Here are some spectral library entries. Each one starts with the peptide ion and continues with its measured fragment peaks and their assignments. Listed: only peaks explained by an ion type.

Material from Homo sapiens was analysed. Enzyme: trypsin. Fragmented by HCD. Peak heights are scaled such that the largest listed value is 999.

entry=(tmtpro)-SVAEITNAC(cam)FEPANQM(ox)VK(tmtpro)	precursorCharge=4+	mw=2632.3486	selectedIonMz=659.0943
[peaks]
120.080 | 240 imm. F; 141.102 | 52 internal-PA-28; 169.097 | 74 internal-PA; 216.097 | 72 internal-TN; 280.111 | 89 internal-C(cam)F-28; 283.139 | 98 internal-PAN
287.134 | 89 internal-TNA; 305.213 | 75 whole tag; 308.106 | 62 internal-C(cam)F; 392.245 | 118 b1; 411.197 | 63 internal-PANQ; 437.147 | 75 internal-C(cam)FE
451.318 | 725 y1; 491.313 | 220 b2; 522.311 | 55 y7-64(2+); 550.386 | 468 y2; 554.309 | 209 y7(2+); 562.350 | 355 b3
633.423 | 102 y3-64; 663.398 | 81 a4; 691.392 | 999 b4; 697.421 | 97 y3; 804.475 | 232 b5; 905.525 | 73 b6
1090.599 | 61 b8; 1107.611 | 75 y7
Certainty: 0.99

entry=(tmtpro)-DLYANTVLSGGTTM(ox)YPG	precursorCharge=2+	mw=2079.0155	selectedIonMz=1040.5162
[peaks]
136.075 | 390 imm. Y; 173.092 | 999 y2; 249.090 | 227 internal-TM(ox); 305.213 | 162 whole tag; 336.154 | 236 y3; 420.240 | 472 b1
533.323 | 372 b2; 668.391 | 155 a3; 696.386 | 737 b3; 767.423 | 632 b4; 881.466 | 590 b5; 964.502 | 323 b6-18
982.513 | 601 b6; 1053.584 | 108 a7; 1063.572 | 308 b7-18; 1081.581 | 713 b7; 1194.666 | 619 b8; 1281.695 | 214 b9
Certainty: 0.99

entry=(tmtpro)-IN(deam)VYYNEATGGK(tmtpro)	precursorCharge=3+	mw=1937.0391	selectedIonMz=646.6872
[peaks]
136.075 | 999 imm. Y; 216.097 | 40 internal-TGG; 226.082 | 61 internal-NE-18; 244.092 | 98 internal-NE; 278.113 | 102 internal-YN; 305.213 | 84 whole tag
390.302 | 35 a1; 407.155 | 31 internal-YNE; 418.297 | 93 b1; 451.318 | 164 y1; 508.340 | 186 y2; 533.324 | 436 b2
565.361 | 372 y3; 604.397 | 57 a3; 632.392 | 527 b3; 666.409 | 274 y4; 719.435 | 33 y5-18; 737.445 | 98 y5
767.459 | 92 a4; 795.455 | 694 b4; 930.522 | 45 a5; 958.517 | 186 b5; 1072.560 | 51 b6
Certainty: 0.99